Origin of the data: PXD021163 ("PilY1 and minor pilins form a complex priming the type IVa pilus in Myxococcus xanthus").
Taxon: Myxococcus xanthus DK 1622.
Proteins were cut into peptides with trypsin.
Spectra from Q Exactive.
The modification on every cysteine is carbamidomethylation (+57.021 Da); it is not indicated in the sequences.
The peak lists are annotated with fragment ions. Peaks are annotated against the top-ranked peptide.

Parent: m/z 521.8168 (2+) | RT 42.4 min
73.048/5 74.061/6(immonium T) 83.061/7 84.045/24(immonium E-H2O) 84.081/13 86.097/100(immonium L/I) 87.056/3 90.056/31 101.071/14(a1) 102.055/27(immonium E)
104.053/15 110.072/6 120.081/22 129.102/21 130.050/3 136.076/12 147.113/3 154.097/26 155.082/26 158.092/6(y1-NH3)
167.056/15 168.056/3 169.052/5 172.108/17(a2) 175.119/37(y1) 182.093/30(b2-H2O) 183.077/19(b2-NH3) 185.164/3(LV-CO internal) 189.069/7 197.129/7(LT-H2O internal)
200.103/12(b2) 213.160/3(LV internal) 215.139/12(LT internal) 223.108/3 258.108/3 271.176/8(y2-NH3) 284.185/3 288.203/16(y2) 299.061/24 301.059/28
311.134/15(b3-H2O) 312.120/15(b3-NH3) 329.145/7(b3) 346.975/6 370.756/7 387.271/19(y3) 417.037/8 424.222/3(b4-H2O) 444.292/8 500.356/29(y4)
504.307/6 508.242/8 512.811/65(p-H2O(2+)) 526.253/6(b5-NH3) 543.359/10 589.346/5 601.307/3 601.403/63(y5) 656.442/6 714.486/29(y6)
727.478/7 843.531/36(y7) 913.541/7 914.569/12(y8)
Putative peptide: QAELTLVLR (0.99)
Mods: none; Molecular formula: C46H83N13O14; Bonds covered: 8 of 8; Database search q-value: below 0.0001; Protein match: Efflux transporter, HAE1 family, outer membrane efflux protein (MXAN_5030, Q1D2D8); Residues: 434-442; Measured neutral mass: 1041.619 Da